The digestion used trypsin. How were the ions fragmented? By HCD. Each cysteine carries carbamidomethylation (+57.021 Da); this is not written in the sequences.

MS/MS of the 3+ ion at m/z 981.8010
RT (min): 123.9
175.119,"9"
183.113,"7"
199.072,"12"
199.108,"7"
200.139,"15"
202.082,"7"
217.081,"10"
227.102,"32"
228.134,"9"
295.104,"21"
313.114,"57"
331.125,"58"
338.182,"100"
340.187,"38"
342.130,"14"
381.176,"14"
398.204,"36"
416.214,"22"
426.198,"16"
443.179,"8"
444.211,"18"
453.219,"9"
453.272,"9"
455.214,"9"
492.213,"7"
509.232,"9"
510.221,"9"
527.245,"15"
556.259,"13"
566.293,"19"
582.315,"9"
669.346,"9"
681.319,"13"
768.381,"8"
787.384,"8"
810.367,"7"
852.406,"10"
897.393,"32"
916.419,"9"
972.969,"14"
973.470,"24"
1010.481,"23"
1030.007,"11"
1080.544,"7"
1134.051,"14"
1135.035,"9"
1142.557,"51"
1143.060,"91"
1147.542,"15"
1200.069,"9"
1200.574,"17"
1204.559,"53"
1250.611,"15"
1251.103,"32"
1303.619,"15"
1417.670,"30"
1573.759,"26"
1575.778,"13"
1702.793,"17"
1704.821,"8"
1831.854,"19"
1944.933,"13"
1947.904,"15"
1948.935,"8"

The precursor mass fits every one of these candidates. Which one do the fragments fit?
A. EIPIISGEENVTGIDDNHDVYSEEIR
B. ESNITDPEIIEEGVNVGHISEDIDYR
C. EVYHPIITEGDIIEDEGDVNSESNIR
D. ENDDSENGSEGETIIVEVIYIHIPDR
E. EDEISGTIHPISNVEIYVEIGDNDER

Option B. The counts of b and y ions that match are 5 for A, 24 for B, 1 for C, 1 for D and 1 for E.

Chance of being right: 99%
Peaks accounted for: y1 at 175.119; y2 at 338.182; y4 at 566.293; y5 at 681.319; y6 at 810.367; y7 at 897.393; y8 at 1010.481; y9 at 1147.542; y10 at 1204.559; y11 at 1303.619; y12 at 1417.670; y14 at 1573.759; y14^2 at 787.384; y15 at 1702.793; y16 at 1831.854; y16^2 at 916.419; y17 at 1944.933; y17^2 at 972.969; y20^2 at 1142.557; y21^2 at 1200.069; y22^2 at 1250.611; b2 at 217.081; b3 at 331.125; b4 at 444.211; y20-NH3^2 at 1134.051; b2-H2O at 199.072; b3-H2O at 313.114; b4-H2O at 426.198; b5-H2O at 527.245; a4 at 416.214; internal PE-CO at 199.108; internal NI-CO at 200.139; internal SN at 202.082; internal PE at 227.102; internal NI at 228.134; internal PEI at 340.187; internal DPE at 342.130; internal TDPE at 443.179; internal PEII at 453.272; internal DPEI at 455.214; internal PEIIE at 582.315; y17^2 isotope at 973.470; y20^2 isotope at 1143.060; y21^2 isotope at 1200.574; y22^2 isotope at 1251.103